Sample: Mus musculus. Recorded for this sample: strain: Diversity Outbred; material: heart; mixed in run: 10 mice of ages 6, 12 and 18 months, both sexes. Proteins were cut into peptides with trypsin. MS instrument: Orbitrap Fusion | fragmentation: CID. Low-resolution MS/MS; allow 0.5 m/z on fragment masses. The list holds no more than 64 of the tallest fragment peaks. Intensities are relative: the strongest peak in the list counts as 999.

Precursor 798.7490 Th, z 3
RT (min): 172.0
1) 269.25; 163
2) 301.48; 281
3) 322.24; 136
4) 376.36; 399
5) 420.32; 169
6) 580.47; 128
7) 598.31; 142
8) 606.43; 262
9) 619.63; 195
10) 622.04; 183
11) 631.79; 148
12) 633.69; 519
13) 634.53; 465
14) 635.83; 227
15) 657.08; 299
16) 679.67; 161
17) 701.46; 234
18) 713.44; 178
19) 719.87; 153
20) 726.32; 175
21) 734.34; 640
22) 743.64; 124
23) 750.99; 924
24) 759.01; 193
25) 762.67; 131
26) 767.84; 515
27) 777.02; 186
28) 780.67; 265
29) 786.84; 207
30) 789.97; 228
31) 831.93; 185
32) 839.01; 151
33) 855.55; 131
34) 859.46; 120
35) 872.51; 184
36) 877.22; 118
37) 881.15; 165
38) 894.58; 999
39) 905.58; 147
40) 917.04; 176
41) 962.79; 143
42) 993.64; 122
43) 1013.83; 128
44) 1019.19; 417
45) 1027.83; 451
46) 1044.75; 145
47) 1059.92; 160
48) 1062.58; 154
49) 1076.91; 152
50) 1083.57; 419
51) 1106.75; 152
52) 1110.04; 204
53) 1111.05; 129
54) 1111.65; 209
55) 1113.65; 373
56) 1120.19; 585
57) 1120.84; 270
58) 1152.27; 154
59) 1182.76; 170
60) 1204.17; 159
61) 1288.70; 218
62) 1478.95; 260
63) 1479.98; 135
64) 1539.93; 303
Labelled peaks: no ion series assigned
Call: unassigned
Measured neutral mass: 2393.225 Da